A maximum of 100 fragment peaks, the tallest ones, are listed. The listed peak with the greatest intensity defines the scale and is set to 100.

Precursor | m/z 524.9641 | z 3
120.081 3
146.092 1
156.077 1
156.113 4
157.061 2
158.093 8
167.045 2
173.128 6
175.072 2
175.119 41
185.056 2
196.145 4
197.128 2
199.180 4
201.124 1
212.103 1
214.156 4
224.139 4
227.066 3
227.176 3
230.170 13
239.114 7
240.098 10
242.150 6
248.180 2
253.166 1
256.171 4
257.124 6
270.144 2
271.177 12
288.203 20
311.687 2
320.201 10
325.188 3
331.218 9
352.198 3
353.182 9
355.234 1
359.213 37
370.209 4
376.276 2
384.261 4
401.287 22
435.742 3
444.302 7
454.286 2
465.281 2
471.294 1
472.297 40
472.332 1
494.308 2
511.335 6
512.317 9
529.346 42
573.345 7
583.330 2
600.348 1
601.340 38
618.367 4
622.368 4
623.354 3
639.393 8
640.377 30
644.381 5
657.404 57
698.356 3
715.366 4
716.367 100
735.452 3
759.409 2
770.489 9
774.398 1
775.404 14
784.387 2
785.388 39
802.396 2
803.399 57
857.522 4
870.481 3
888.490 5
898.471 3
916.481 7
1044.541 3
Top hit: (tmt)-ELEDSLQQLLR, 99%
PTMs: a TMT 6/10/11-plex tag on the N-terminus; Formula: C65[13C]4H118N17[15N]O23; Precursor error: -1.1 ppm; Bond coverage: 10 of 10; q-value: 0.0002; Protein match: Nesprin-2 (SYNE2, Q8WXH0); Residues the ladder does not order: none
Ions assigned:
y1	175.12
y2	288.20
y3	401.29
y4	529.35
y5	657.40
y6	770.49
y7	857.52
b1	359.21
b2	472.30
b3	601.34
b4	716.37
b5	803.40
b6	916.48
b7	1044.54
y1-NH3	158.09
y2-NH3	271.18
y3-NH3	384.26
y4-H2O	511.34
y4-NH3	512.32
y5-NH3	640.38
b2-H2O	454.29
b3-H2O	583.33
b4-H2O	698.36
b5-H2O	785.39
b6-H2O	898.47
a1	331.22
a2	444.30
a3	573.35
a5	775.40
a6	888.49
int SL-CO	173.13
int LL-CO	199.18
int SL	201.12
int LQ-CO	214.16
int LL	227.18
int LQ	242.15
int QQ	257.12
int QLL	355.23
int LQQ	370.21
whole tag	230.17

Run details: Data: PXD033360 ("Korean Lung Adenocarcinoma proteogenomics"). Organism: Homo sapiens. Conditions of this sample: material: lung tissue; clinical group: never-smoker lung adenocarcinoma without EGFR or ALK alteration; extract: tryptic peptides, high-pH reversed-phase fraction, global proteome; fraction: 13. The enzyme used for digestion was trypsin. The spectra come from Q Exactive, and fragmentation was by HCD.